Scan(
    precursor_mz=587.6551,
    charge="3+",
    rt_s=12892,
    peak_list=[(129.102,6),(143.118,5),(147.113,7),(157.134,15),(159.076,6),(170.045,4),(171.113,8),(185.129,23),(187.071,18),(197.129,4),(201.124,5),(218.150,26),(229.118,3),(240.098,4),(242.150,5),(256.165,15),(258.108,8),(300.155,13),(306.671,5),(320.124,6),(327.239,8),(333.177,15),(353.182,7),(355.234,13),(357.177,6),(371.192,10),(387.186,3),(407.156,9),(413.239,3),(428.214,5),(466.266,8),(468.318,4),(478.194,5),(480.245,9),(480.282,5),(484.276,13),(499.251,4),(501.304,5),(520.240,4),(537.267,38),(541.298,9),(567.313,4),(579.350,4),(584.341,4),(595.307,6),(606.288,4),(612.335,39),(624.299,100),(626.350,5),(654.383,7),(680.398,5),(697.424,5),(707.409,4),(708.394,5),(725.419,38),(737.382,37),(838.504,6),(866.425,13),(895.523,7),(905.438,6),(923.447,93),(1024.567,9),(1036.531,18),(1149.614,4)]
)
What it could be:
#1 LAAVEQLLGEISGFDAK (prob. 0.99)
Precursor error: +4.5 ppm | Matched intensity: 91% | Backbone bonds with an ion: 15 of 16 | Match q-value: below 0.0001 | Neutral mass: 1759.943 Da
Peaks accounted for: [(147.11, "y1"), (218.15, "y2"), (333.18, "y3"), (480.25, "y4"), (537.27, "y5"), (624.30, "y6"), (737.38, "y7"), (866.43, "y8"), (923.45, "y9"), (1036.53, "y10"), (1149.61, "y11"), (185.13, "b2"), (256.17, "b3"), (355.23, "b4"), (484.28, "b5"), (612.34, "b6"), (725.42, "b7"), (838.50, "b8"), (895.52, "b9"), (1024.57, "b10"), (129.10, "y1-H2O"), (201.12, "y2-NH3"), (520.24, "y5-NH3"), (606.29, "y6-H2O"), (905.44, "y9-H2O"), (466.27, "b5-H2O"), (595.31, "b6-NH3"), (707.41, "b7-H2O"), (708.39, "b7-NH3"), (157.13, "a2"), (327.24, "a4"), (584.34, "a6"), (697.42, "a7"), (143.12, "int AV-CO"), (159.08, "int GE-CO"), (171.11, "int AV"), (187.07, "int GE"), (229.12, "int VE"), (240.10, "int EQ-H2O"), (242.15, "int QL"), (258.11, "int EQ"), (300.16, "int AVE"), (320.12, "int GFD"), (353.18, "int EQL-H2O"), (357.18, "int VEQ"), (371.19, "int EQL"), (387.19, "int GEIS"), (407.16, "int SGFD"), (413.24, "int LLGE"), (428.21, "int AVEQ")]

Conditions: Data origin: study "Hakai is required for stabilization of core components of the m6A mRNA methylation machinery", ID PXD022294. Species: Drosophila melanogaster. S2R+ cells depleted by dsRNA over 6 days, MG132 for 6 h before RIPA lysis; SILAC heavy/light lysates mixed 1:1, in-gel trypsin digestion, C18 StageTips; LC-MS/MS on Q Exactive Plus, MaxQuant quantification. The digestion used trypsin. The instrument was Q Exactive Plus, and the fragmentation method was HCD.